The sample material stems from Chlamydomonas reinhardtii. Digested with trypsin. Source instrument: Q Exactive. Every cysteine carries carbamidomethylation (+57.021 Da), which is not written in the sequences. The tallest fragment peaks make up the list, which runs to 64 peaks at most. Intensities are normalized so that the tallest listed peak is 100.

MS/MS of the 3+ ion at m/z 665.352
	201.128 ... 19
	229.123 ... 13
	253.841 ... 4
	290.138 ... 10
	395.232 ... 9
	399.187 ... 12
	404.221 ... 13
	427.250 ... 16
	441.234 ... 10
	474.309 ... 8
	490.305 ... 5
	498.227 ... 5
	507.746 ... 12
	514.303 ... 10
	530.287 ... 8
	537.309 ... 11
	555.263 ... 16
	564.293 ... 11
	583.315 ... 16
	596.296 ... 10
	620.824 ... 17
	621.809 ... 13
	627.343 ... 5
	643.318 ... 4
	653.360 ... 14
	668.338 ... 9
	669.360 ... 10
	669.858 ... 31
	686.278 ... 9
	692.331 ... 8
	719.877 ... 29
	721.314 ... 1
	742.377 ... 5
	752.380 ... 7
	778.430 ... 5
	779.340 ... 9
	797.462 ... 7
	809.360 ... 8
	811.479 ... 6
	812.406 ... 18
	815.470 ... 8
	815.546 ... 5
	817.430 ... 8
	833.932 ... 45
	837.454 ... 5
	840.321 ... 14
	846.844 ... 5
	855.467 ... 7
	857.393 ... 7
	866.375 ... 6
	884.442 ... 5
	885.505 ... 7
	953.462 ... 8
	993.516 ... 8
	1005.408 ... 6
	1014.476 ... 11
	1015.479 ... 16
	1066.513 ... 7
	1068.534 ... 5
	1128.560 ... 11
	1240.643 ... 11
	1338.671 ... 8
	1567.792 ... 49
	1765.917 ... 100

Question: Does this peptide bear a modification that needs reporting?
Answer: No.

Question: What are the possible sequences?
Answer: EVVVETPLLMAVASHQDR 99%

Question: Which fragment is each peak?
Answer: 1765.917 [y16], 1567.792 [y14], 833.932 [y15(2+)], 719.877 [y13(2+)], 812.406 [y7], 620.824 [y11(2+)], 427.250 [b4], 555.263 [y4], 507.746 [y9(2+)], 564.293 [y10(2+)], 1014.476 [y9], 1240.643 [y11], 441.234 [internal ETPL], 669.360 [y12(2+)]

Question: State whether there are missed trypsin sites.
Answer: None were missed.

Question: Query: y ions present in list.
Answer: y4, y7, y9, y10, y11, y12, y13, y14, y15 and y16.

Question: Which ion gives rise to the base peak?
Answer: The peak at m/z 1765.917 is the ion y16, which here means the last 16 residues (VVETPLLMAVASHQDR), charge 1+.

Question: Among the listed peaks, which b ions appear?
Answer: b4.